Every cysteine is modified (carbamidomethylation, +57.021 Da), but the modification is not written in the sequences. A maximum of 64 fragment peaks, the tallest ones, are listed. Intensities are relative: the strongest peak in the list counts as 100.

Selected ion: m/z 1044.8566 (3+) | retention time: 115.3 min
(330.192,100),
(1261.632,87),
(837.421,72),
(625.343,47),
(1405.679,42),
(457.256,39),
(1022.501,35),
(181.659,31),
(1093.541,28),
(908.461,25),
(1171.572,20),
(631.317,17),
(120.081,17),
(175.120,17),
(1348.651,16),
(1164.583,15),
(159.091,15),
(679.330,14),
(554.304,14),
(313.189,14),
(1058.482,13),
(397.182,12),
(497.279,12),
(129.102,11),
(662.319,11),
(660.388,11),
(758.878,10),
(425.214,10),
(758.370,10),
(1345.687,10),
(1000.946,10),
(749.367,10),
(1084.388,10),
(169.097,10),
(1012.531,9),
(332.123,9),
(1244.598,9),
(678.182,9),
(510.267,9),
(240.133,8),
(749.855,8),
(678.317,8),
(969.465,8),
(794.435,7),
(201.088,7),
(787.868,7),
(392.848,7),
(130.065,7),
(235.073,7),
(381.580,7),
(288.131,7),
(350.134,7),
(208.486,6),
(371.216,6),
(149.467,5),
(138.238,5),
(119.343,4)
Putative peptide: FSDPSKPNGQIWTGVIGSPAANAPDAGPPQR [very strong]
PTMs: none
Cleavages seen: 18 of 30
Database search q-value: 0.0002
Residues whose order the peaks leave open: F1-D3, P4-K6, P7-Q10, T13-G14, V15-I16, P24-D25, P28-Q30
Fragment matches: 175.120 y1, 497.279 y4, 554.304 y5, 625.343 y6, 837.421 y8, 908.461 y9, 1022.501 y10, 1093.541 y11, 1164.583 y12, 1261.632 y13, 631.317 y13^2, 1348.651 y14, 1405.679 y15, 350.134 b3, 662.319 b6, 1058.482 b10, 1171.572 b11, 679.330 b12^2, 758.370 b14^2, 1244.598 y13-NH3, 332.123 b3-H2O, 749.367 b14-H2O^2, 749.855 b14-NH3^2, 169.097 internal PA, 240.133 internal PAA, 313.189 internal PSK, 397.182 internal PNGQ, 425.214 internal PAANA, 510.267 internal PNGQI, 120.081 imm. F, 159.091 imm. W, 758.878 b14^2 M+1

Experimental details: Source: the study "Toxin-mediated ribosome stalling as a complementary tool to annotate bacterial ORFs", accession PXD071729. Derived from Mycobacterium tuberculosis H37Rv. Proteins were cut into peptides with trypsin. Run on Orbitrap Eclipse.